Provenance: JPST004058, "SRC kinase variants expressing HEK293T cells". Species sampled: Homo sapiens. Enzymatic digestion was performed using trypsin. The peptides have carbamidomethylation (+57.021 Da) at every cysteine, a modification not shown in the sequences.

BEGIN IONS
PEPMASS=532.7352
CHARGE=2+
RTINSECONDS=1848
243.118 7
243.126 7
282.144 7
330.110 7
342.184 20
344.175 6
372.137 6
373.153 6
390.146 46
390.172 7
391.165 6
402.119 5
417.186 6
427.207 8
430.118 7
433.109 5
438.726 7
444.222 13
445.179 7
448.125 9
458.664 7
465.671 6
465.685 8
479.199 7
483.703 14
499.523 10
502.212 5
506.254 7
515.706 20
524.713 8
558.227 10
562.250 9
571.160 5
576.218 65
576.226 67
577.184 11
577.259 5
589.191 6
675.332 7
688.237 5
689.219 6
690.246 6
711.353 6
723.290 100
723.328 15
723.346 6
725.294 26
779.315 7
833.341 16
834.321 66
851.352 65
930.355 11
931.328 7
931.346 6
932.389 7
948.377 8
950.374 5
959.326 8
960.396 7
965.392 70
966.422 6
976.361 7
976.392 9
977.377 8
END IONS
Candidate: VNQFWY(ph)K (very high)
Chemical formula: C49H66N11O14P; Monoisotopic mass: 1063.4528 Da; Precursor error: +2.8 ppm; Explained intensity: 49%; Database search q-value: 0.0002; Protein: Crooked neck-like protein 1 (CRNKL1, Q9BZJ0); Residues: 309-315; Taxon: Homo sapiens
Peak labels: 342.184 is b3, 390.146 is y2, 430.118 is int WY(ph), 576.218 is y3, 577.184 is int FWY(ph), 675.332 is b5, 723.290 is y4, 834.321 is y5-NH3, 851.352 is y5, 948.377 is y6-NH3, 965.392 is y6